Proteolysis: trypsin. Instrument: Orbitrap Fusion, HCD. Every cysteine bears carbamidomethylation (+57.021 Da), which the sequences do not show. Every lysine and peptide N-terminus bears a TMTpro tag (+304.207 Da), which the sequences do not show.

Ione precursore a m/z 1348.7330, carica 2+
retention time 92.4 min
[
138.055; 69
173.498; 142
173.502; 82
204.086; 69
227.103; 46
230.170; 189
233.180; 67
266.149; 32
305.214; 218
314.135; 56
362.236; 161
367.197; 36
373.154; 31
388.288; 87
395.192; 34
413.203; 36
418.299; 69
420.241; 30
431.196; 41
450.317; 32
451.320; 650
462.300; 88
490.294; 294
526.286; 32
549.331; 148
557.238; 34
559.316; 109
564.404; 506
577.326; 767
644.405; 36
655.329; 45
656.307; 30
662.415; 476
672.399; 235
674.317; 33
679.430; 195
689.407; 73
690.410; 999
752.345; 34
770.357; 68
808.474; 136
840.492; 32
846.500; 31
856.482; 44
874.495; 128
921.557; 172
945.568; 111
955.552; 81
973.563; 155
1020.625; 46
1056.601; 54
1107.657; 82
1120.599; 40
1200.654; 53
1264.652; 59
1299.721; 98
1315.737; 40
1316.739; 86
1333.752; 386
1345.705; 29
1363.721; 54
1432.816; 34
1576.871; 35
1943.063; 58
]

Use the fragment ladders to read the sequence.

A neutral mass of 2695.451 Da follows from the precursor at m/z 1348.7330 with charge 2+.

The y-ion series, read from the C-terminus, with a start of 19.018 (water plus a proton):
y1 451.320: +432.302 = K(+304.21)
y2 564.404: +113.084 = L/I
y3 679.430: +115.026 = D
y4 808.474: +129.044 = E
y5 921.557: +113.083 = L/I
y6 1020.625: +99.068 = V
y7 1107.657: +87.032 = S
y9 1333.752: +226.095 = a gap that may be E + P (this step gives no order)
y10 1432.816: +99.064 = V
y12 1576.871: +144.055 = a gap that may be G + S (this step gives no order)
Gap between the last y ion and the whole peptide (MH+): 1119.59 = a stretch that the mass alone does not identify

b series read N-terminus first; origin at a proton (1.007):
b1 362.236: +361.229 = G with the terminal +304.21
b2 490.294: +128.058 = Q
b3 577.326: +87.032 = S
b4 690.410: +113.084 = L/I
b6 874.495: +184.085 = a gap that may be P + S (this step gives no order)
b7 973.563: +99.068 = V
b8 1120.599: +147.036 = M(+15.99)
b10 1264.652: +144.053 = a gap that may be G + S (this step gives no order)
b11 1363.721: +99.069 = V

From these steps alone: GQSL<184.085>VM(ox)<144.053>V<226.095>SVLEDLK. Mass does not tell L from I, so L stands for either.

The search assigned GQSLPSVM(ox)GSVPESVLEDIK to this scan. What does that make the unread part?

The gap of 184.085 is PS, calculated 184.085.
The gap of 144.053 is GS, calculated 144.053.
The gap of 226.095 is PE, calculated 226.095.
Calculated mass 2695.460 Da; observed 2695.451 Da.

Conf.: 99%
Peak identities:
690.410: b4
577.326: b3
451.320: y1
564.404: y2
662.415: a4
1333.752: y9
490.294: b2
672.399: b4-18
305.214: cleaved tag
679.430: y3
921.557: y5
362.236: b1
973.563: b7
549.331: a3
808.474: y4
874.495: b6
945.568: a7
559.316: b3-18
1299.721: b11-64
462.300: a2
1316.739: p-64^2
1107.657: y7
955.552: b7-18
1264.652: b10
1943.063: y16-64
314.135: internal PES
1056.601: b8-64
1363.721: b11
1200.654: b10-64
227.103: internal PE
1020.625: y6
655.329: internal PESVLE
856.482: b6-18
431.196: internal PSVM(ox)
1315.737: y9-18
1120.599: b8
413.203: internal SVPE
1576.871: y12
1432.816: y10
526.286: internal PESVL
846.500: a6
1345.705: b11-18